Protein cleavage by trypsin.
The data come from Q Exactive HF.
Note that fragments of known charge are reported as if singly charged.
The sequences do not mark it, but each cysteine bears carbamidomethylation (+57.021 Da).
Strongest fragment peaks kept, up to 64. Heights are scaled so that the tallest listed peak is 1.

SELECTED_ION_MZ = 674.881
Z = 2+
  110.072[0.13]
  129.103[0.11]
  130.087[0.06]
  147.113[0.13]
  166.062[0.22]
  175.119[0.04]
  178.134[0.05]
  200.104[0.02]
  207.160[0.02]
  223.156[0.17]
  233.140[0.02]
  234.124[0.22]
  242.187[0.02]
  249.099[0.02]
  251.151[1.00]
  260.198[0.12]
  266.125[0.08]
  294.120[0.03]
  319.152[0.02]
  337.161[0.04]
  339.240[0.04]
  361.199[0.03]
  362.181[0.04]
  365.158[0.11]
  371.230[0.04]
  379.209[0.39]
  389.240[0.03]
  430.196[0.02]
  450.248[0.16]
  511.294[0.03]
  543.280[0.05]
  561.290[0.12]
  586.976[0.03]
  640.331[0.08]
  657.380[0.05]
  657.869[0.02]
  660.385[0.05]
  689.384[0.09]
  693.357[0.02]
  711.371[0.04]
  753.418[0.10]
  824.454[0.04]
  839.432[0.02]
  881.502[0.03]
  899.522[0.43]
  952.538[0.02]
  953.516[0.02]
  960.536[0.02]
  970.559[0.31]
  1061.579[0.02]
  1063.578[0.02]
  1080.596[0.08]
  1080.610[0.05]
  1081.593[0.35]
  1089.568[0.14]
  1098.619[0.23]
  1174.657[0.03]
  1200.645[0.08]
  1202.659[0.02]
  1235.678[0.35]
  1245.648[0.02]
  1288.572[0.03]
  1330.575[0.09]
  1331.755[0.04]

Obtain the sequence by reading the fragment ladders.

The precursor sits at m/z 674.881 with charge 2+, so the neutral mass is 1347.747 Da.

y ladder as read from the C-terminus, with water plus a proton (19.018) as the base:
y1 147.113: +128.095 = K
y2 260.198: +113.085 = L/I
y3 389.240: +129.042 = E
y5 561.290: +172.050 = possibly D + G (order not shown)
y6 689.384: +128.094 = K
y8 899.522: +210.138 = possibly L/I + P (order not shown)
y9 970.559: +71.037 = A
y10 1098.619: +128.060 = Q
y11 1235.678: +137.059 = H
Remaining mass between the last y ion and MH+: 113.08 = L/I

b ladder as read from the N-terminus, with a proton (1.007) as the base:
b2 251.151: +250.144 = possibly H + L/I (order not shown)
b3 379.209: +128.058 = Q
b4 450.248: +71.039 = A
b6 660.385: +210.137 = possibly L/I + P (order not shown)
b(n) 960.536: +300.151 = a gap of unknown composition
b(n) 1089.568: +129.032 = E
b(n) 1202.659: +113.091 = L/I
From the last b ion to the whole peptide (MH+, less water): 128.09 = K

From these steps alone: LHQA{210.137}K{172.050}ELK. L stands for leucine or isoleucine, which have the same mass.

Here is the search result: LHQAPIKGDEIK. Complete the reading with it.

PI accounts for the 210.137 gap (calc. 210.137).
GD accounts for the 172.050 gap (calc. 172.048).
Peptide mass: 1347.751 Da (calculated).

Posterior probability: 99%
Ions assigned: 110.072 = H immonium | 129.103 = y1-H2O | 130.087 = y1-NH3 | 147.113 = y1 | 200.104 = internal QA | 223.156 = a2 | 233.140 = b2-H2O | 242.187 = y2-H2O | 251.151 = b2 | 260.198 = y2 | 266.125 = internal HQ | 337.161 = internal HQA | 339.240 = internal PIK | 361.199 = b3-H2O | 362.181 = b3-NH3 | 371.230 = y3-H2O | 379.209 = b3 | 389.240 = y3 | 430.196 = internal KGDE | 450.248 = b4 | 543.280 = y5-H2O | 561.290 = y5 | 640.331 = internal PIKGDE | 660.385 = b6 | 689.384 = y6 | 899.522 = y8 | 960.536 = b9 | 970.559 = y9 | 1061.579 = a10 | 1080.610 = y10-H2O | 1081.593 = y10-NH3 | 1089.568 = b10 | 1098.619 = y10 | 1174.657 = a11 | 1202.659 = b11 | 1235.678 = y11